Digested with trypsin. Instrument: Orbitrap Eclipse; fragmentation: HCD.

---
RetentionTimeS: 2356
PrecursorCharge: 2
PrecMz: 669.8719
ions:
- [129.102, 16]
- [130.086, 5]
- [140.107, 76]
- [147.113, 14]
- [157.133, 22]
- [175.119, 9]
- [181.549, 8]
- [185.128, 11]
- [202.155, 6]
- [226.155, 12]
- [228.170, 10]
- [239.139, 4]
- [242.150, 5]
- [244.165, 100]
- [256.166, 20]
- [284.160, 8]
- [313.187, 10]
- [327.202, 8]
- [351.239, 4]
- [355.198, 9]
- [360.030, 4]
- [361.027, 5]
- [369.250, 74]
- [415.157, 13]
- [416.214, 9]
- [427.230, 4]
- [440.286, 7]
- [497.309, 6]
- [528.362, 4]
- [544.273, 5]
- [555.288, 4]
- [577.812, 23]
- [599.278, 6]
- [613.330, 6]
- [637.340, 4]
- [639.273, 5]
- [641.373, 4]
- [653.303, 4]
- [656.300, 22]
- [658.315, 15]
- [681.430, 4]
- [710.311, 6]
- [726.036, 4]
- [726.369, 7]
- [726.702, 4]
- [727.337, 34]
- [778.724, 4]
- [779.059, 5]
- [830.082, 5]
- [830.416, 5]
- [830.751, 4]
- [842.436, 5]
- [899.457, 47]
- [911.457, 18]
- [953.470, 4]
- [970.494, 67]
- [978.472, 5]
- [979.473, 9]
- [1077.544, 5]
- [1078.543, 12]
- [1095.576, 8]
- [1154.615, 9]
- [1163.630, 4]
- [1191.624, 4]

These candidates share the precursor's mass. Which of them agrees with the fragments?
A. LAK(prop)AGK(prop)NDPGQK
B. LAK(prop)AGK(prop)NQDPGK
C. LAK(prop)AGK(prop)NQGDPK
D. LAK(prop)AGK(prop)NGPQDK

Option C: LAK(prop)AGK(prop)NQGDPK. Tally of matched b and y ions: 14 for A, 15 for B, 17 for C and 14 for D.

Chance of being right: 90%
Assigned peaks: y1-18 129.102 | y1-17 130.086 | y1 147.113 | a2 157.133 | b2 185.128 | y2-18 226.155 | int. AK(prop)-28 228.170 | int. GK(prop) 242.150 | y2 244.165 | int. AK(prop) 256.166 | int. K(prop)AG 313.187 | int. AK(prop)A 327.202 | b3-18 351.239 | b3 369.250 | int. NQGD 415.157 | y4 416.214 | int. K(prop)NQ 427.230 | b4 440.286 | b5 497.309 | y5 544.273 | y10^2 577.812 | y11^2 613.330 | y6 658.315 | b6 681.430 | y7 842.436 | y8 899.457 | y9-17 953.470 | y9 970.494 | b10-17 1078.543 | b10 1095.576 | y10 1154.615